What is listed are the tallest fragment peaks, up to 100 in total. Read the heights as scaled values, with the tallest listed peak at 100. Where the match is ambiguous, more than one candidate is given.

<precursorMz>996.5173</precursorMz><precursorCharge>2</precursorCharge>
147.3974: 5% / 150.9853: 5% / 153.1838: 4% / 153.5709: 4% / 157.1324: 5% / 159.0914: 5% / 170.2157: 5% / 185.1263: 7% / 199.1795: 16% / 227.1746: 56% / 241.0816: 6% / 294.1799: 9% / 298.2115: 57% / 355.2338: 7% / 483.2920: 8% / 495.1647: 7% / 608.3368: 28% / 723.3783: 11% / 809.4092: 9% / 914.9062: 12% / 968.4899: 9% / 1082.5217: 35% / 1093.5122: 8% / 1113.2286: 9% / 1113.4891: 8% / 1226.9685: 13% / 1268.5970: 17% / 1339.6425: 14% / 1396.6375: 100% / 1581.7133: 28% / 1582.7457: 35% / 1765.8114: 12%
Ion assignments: 157.1324 = LA-CO internal | 159.0914 = W immonium | 185.1263 = LA internal | 199.1795 = a2 | 227.1746 = b2 | 294.1799 = y2 | 298.2115 = b3 | 355.2338 = LALG internal | 608.3368 = y5 | 723.3783 = y6 | 1082.5217 = y9 | 1268.5970 = y10 | 1339.6425 = y11 | 1396.6375 = y12 | 1581.7133 = y14 | 1582.7457 = b15-NH3
Call: LLALGQGAWDMIDSQVFK [99%]
Modifications: none; Calculated monoisotopic mass: 1991.0186 Da; Bond coverage: 10 of 17; Protein: Negative elongation factor B (NELFB, Q8WX92); Protein positions: 344-361; Organism: Homo sapiens; Neutral mass: 1991.020 Da; Residues whose order the peaks leave open: G5-Q6, D10-I12, S14-V16, F17-K18

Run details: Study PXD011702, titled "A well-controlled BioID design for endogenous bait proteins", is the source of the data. Species sampled: Homo sapiens. Sample details: strain: HCT116; material: cells; treatment: doxorubicin and biotin; dose: doxorubicin 1 µM; biotin 50 µM; time: 24 h; medium: McCoy's 5A with dialyzed FBS; extract: streptavidin enrichment of biotinylated proteins. Proteins were cut into peptides with trypsin. Measurements were performed with Q Exactive as the instrument. Where isotope peaks gave a fragment's charge, it was converted to its singly charged m/z.